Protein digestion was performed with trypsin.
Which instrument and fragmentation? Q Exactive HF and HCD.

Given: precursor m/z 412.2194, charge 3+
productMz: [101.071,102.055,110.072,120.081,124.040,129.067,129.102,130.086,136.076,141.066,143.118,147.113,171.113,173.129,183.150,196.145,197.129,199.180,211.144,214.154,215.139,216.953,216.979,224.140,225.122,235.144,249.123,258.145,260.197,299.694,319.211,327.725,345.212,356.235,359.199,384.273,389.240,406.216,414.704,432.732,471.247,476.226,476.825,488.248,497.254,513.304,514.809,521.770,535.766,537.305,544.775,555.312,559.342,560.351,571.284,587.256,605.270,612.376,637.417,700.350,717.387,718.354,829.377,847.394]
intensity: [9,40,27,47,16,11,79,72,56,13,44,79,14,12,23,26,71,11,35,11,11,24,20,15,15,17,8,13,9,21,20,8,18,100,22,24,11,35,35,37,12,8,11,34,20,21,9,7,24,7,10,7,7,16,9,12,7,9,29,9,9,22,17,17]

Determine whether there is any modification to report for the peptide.
Negative.

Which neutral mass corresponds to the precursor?
Subtract 1.00728 from the m/z and multiply the result by 3: 1233.636 Da.

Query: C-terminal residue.
Residue: lysine (K).

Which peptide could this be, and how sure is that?
QLEFGRDLEK [0.99]

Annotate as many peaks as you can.
101.071: a1
102.055: immonium E
120.081: immonium F
129.102: y1-18
130.086: y1-17
147.113: y1
214.154: a2
224.140: b2-18
225.122: b2-17
258.145: y2-18
359.199: y6(2+)
389.240: y3
406.216: parent-18(3+)
414.704: b7-18(2+)
432.732: y7(2+)
471.247: b8-18(2+)
476.226: internal-FGRD
488.248: y8-18(2+)
497.254: y8(2+)
535.766: b9-18(2+)
544.775: b9(2+)
717.387: y6
829.377: b7-17

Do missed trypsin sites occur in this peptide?
1 left uncut: after R6.

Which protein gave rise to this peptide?
Annexin A7 (Anxa7, Q07076), residues 275 to 284.